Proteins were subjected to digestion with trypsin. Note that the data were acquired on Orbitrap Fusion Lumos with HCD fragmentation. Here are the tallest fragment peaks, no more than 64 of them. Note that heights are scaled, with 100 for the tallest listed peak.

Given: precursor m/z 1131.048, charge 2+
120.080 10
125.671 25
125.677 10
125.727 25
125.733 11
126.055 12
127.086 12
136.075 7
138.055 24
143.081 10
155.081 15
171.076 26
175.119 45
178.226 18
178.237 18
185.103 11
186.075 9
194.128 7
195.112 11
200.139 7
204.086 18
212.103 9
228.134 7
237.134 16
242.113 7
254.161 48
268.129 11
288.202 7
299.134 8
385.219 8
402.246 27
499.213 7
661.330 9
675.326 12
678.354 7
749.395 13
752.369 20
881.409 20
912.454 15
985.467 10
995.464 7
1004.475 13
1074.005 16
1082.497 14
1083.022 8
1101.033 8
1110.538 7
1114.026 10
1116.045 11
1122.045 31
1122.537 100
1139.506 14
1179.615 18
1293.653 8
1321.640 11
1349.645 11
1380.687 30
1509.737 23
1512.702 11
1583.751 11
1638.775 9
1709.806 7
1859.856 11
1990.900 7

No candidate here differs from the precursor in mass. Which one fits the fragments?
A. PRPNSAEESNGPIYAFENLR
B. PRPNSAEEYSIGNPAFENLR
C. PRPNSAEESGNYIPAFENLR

Choose A, PRPNSAEESNGPIYAFENLR.

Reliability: almost certain
Fragment matches: {"1122.537": "precursor-17^2", "254.161": "b(2)", "175.119": "y(1)", "1122.045": "precursor-18^2", "1380.687": "y(12)", "402.246": "y(3)", "1509.737": "y(13)", "881.409": "b(8)", "752.369": "b(7)", "1179.615": "y(10)", "1074.005": "y(19)-17^2", "237.134": "b(2)-17", "155.081": "int GP", "912.454": "y(7)", "1139.506": "b(11)", "1082.497": "b(10)", "1004.475": "y(18)^2", "749.395": "y(6)", "127.086": "int GP-28", "675.326": "b(13)^2", "1583.751": "b(15)", "1321.640": "a(13)", "1349.645": "b(13)", "1859.856": "b(17)", "1512.702": "b(14)", "120.080": "imm. F", "212.103": "int PN", "661.330": "y(5)-17", "1638.775": "y(14)", "299.134": "int PNS", "385.219": "y(3)-17", "1293.653": "y(11)", "136.075": "imm. Y", "200.139": "int NL-28", "288.202": "y(2)", "1709.806": "y(15)", "995.464": "y(18)-18^2", "228.134": "int NL", "499.213": "int PNSAE", "678.354": "y(5)", "1990.900": "y(18)-17"}